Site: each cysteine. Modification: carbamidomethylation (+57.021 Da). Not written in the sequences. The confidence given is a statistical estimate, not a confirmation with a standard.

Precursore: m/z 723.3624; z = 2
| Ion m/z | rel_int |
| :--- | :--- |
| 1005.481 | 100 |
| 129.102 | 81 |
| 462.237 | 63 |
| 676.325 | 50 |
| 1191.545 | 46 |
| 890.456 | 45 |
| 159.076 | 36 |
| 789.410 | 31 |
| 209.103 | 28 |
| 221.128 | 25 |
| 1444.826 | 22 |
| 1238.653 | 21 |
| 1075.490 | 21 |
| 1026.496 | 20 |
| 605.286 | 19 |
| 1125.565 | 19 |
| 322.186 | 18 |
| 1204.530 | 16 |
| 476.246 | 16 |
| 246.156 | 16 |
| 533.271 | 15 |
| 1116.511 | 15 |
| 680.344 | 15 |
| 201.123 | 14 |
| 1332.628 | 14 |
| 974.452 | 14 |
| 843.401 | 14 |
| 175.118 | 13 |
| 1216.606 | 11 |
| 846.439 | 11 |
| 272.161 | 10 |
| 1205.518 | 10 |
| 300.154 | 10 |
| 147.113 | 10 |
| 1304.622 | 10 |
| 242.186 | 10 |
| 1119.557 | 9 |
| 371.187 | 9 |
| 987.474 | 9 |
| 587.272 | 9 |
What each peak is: 147.113 = y1 +K | 462.237 = y4 +PSM | 533.271 = y5 +A | 680.344 = y6 +F | 843.401 = y7 +Y | 974.452 = y8 +M | 1075.490 = y9 +T | 1204.530 = y10 +E | 1332.628 = y11 +K | 242.186 = b2 +IK | 129.102 = y1-H2O
Best candidate: IKETMYFAPSMK
Chance of being right: 99%
Next best: none in contention
Formula: C66H104N14O18S2
Calculated monoisotopic mass: 1444.7094 Da
Matched intensity: 29%
Cleavages seen: 9 of 11
Observed mass: 1444.710 Da
Residues the ladder does not order: P9-M11

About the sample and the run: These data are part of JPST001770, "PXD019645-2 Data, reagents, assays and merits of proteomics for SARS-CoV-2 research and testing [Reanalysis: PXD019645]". Protease used: trypsin. The spectra were recorded on Orbitrap Fusion Lumos.